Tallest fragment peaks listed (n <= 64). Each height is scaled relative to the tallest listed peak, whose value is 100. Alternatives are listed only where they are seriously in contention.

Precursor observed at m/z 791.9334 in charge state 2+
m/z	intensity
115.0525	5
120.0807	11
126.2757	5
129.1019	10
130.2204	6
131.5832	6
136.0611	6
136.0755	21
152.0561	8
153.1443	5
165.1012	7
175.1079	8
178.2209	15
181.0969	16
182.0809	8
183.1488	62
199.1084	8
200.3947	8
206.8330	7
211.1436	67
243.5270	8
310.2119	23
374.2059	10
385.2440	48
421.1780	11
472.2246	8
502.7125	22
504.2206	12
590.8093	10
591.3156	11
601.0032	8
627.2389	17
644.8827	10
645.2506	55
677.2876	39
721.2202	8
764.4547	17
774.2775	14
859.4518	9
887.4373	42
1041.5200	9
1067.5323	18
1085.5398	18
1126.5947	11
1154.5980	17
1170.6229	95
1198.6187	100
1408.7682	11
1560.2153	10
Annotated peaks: y2 at 175.1079 | internal-PIV at 310.2119 | y4 at 385.2440 | b3 at 472.2246 | b10-H2O^2+ at 590.8093 | b10-H2O^2+ iso1 at 591.3156 | b7 at 887.4373 | b9-H2O at 1067.5323 | b9 at 1085.5398 | a10 at 1170.6229 | b10 at 1198.6187 | b12 at 1408.7682
Best hit: RWELSSQPTIPIVG (90%)
Modified residues: none
Elemental formula: C72H115N19O21
Monoisotopic mass: 1581.8515 Da
Error: +0.5 ppm
Neutral mass: 1581.852 Da
Residues whose order the peaks leave open: R1-E3, L4-Q7, P8-T9, P11-I12, V13-G14

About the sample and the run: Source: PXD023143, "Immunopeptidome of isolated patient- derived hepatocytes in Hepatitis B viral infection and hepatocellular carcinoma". The sample is from Homo sapiens. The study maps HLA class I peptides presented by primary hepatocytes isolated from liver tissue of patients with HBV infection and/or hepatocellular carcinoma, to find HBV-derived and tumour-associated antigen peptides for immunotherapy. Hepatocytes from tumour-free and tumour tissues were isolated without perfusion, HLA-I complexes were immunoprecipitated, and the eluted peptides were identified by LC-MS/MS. Experimental condition: extract: HLA-I bound peptides (immunoprecipitation). The peptides under study were measured in the absence of a protease digestion step. Run on Orbitrap Fusion Lumos, fragmented with HCD.